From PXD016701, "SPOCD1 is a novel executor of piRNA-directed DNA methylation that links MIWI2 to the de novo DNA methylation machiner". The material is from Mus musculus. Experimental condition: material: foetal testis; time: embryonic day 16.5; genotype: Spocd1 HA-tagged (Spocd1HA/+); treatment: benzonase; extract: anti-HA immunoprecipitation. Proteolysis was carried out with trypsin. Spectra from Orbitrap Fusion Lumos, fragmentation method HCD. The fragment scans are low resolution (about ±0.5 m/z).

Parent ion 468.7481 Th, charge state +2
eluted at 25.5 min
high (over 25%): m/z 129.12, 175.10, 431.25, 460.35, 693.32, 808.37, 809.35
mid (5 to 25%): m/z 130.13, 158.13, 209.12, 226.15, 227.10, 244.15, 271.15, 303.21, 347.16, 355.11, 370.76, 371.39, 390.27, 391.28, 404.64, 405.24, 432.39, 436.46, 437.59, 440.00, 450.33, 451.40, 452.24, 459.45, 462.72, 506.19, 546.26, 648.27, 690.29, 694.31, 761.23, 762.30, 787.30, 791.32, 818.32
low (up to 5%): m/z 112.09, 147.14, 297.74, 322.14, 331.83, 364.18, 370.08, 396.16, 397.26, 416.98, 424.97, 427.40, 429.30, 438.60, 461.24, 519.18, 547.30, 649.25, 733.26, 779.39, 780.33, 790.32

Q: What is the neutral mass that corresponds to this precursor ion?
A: With 1.00728 as the proton mass, (m/z − 1.00728) × 2 = 935.482 Da.

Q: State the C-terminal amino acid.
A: Arginine [R].

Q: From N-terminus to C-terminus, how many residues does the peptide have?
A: 7 amino acid residues.

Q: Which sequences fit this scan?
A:
1. KDFDQKR (secure)

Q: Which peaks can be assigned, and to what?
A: y1-NH3 = 158.13 | y1 = 175.10 | b2-H2O = 226.15 | b2 = 244.15 | y2 = 303.21 | y5²⁺ = 347.16 | y3 = 431.25 | y3 M+1 = 432.39 | b4 = 506.19 | y4 = 546.26 | y4 M+1 = 547.30 | y5 = 693.32 | y5 M+1 = 694.31 | b6 = 762.30 | y6-H2O = 790.32 | y6-NH3 = 791.32 | y6 = 808.37 | y6 M+1 = 809.35